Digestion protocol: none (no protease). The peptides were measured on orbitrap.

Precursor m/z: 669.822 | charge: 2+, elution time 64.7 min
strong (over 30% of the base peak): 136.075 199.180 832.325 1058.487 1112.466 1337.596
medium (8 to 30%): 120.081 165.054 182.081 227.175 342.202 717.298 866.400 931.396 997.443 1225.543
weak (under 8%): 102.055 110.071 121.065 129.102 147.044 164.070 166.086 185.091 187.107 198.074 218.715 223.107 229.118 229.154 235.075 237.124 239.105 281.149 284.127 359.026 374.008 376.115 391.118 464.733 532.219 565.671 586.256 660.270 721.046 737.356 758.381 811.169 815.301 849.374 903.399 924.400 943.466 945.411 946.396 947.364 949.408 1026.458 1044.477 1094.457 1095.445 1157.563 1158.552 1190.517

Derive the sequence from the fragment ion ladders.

The 2+ precursor at m/z 669.822 corresponds to a neutral mass of 1337.629 Da.

Reading from the C-terminal end, the y series starts at water plus a proton (19.018):
y1 182.081: +163.063 = Y
y2 281.149: +99.068 = V
y? 737.356: +456.207 = a gap that this step does not resolve
y? 866.400: +129.044 = E
y? 997.443: +131.043 = M
y? 1112.466: +115.023 = D
y? 1225.543: +113.077 = L/I
What is left from the last y ion to MH+: 113.09 = L/I

b series, N-terminal end first, starting from the mass of a proton (1.007):
b2 227.175: +226.168 = maybe L/I + L/I
b3 342.202: +115.027 = D
b? 758.381: +416.179 = a gap that this step does not resolve
b? 943.466: +185.085 = perhaps A + N, or G + Q (order unknown)
b? 1058.487: +115.021 = D
b? 1157.563: +99.076 = V
MH+ less water exceeds the last b ion by 163.06, corresponding to Y

Joining the ladders at b 758.381 and y 737.356: 156.09 = R

Putting the steps together: LLDMER<185.085>DVY. This is not a full sequence. Each L may be isoleucine.

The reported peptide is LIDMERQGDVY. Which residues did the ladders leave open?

- QG: calculated 185.080, observed 185.085
Its calculated mass is 1337.629 Da, and the precursor gives 1337.629.

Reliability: 99%
What each peak is: 182.081 [y1], 281.149 [y2], 737.356 [y6], 866.400 [y7], 997.443 [y8], 1112.466 [y9], 1225.543 [y10], 227.175 [b2], 342.202 [b3], 758.381 [b6], 943.466 [b8], 1058.487 [b9], 1157.563 [b10], 164.070 [y1-H2O], 849.374 [y7-NH3], 1094.457 [y9-H2O], 1095.445 [y9-NH3], 199.180 [a2], 229.118 [ID internal], 376.115 [DME internal], 532.219 [DMER internal], 102.055 [imm(E)], 136.075 [imm(Y)]